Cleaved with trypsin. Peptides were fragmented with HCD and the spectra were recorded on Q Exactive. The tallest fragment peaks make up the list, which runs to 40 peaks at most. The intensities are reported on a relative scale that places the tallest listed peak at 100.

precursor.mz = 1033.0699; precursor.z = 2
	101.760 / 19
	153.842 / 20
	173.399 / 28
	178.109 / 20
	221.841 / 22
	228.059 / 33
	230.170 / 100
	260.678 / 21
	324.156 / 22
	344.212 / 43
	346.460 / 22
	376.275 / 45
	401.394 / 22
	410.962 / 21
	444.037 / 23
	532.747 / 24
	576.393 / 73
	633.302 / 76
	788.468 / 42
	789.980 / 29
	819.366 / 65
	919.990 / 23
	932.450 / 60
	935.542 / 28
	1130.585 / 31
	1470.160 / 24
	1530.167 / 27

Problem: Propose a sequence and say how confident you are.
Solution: (tmt)-NSSDADLVVFPDSLK(tmt), 0.99

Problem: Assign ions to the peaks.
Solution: 230.170 = tag ion, 633.302 = b4, 576.393 = y3, 819.366 = b6, 932.450 = b7, 376.275 = y1, 344.212 = b1, 788.468 = y5, 1130.585 = b9, 935.542 = y6

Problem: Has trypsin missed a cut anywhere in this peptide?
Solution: There are none.

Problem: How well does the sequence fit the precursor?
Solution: The m/z calculates to 1033.0645, so the error is +5.2 ppm.

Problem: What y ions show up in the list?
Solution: y1, y3, y5 and y6.

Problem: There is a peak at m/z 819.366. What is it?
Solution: m/z 819.366 is labelled b6, which refers to the first 6 residues (NSSDAD), charge 1+.